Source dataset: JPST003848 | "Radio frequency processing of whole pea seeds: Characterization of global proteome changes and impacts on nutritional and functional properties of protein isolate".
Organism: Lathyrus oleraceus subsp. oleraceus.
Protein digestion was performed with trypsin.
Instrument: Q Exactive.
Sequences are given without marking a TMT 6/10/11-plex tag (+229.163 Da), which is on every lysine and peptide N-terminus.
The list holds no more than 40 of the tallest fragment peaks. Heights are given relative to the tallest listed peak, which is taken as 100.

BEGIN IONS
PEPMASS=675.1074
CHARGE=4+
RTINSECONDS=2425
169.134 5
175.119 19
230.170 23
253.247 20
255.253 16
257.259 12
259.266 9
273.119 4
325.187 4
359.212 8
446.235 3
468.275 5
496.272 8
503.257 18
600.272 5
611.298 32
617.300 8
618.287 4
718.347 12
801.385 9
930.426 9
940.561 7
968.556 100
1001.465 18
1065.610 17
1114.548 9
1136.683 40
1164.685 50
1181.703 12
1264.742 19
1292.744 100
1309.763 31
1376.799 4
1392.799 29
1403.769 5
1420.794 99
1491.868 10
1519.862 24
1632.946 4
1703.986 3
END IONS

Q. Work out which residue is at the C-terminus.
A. R (arginine).

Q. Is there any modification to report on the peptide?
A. Yes, the peptide carries oxidation on M13.

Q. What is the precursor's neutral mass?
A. Result 2696.400 Da; calc: (m/z − 1.00728) × 4.

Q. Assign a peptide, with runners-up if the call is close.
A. EHDKPVQQVIAEM(ox)TNGGVDR, 99%

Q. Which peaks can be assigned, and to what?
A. 175.119 (y1); 230.170 (intact tag); 273.119 (y2-NH3); 325.187 (internal-PVQ); 359.212 (b1); 446.235 (y4); 468.275 (a2); 496.272 (b2); 503.257 (y5); 600.272 (y6-NH3); 611.298 (b3); 617.300 (y6); 718.347 (y7); 801.385 (y8-CH4SO); 930.426 (y9-CH4SO); 940.561 (a4); 968.556 (b4); 1001.465 (y10-CH4SO); 1065.610 (b5); 1114.548 (y11-CH4SO); 1136.683 (a6); 1164.685 (b6); 1264.742 (a7); 1292.744 (b7); 1392.799 (a8); 1403.769 (b8-NH3); 1420.794 (b8); 1491.868 (a9); 1519.862 (b9); 1632.946 (b10); 1703.986 (b11)

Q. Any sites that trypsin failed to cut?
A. It has none.

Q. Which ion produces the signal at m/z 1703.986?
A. m/z 1703.986 is labelled b11, which refers to the first 11 residues (EHDKPVQQVIA), charge 1+.

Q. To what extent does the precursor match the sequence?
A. Calculated m/z: 675.1062; error: +1.8 ppm.